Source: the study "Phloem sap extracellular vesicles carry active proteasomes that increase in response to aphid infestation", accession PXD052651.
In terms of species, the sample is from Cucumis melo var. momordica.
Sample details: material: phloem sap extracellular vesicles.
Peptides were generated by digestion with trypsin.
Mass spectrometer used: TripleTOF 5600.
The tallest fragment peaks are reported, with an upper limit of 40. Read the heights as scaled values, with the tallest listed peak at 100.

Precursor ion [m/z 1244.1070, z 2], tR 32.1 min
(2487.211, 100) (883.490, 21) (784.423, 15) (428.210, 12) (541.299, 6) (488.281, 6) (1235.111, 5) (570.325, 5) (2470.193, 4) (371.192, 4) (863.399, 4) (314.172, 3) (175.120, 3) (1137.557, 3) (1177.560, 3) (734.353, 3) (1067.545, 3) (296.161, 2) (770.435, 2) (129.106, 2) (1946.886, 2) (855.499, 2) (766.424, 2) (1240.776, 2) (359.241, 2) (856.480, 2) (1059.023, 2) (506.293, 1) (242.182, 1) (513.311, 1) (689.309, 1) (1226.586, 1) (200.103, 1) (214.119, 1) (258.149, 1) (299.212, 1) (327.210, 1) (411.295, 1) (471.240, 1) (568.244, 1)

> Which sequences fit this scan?
[Acetyl]-ATVGGIKDVPSNENSIEMDELAR
Certainty: 0.99
Next best: none

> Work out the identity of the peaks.
175.120 [y1]; 359.241 [y3]; 488.281 [y4]; 734.353 [y6]; 863.399 [y7]; 1177.560 [y10]; 1946.886 [y17]; 1059.023 [y19 2+]; 314.172 [b3]; 371.192 [b4]; 428.210 [b5]; 541.299 [b6]; 784.423 [b8]; 883.490 [b9]; 296.161 [b3-H2O]; 766.424 [b8-H2O]; 855.499 [a9]; 1235.111 [parent-H2O 2+]; 2487.211 [parent]; 214.119 [internal VGG]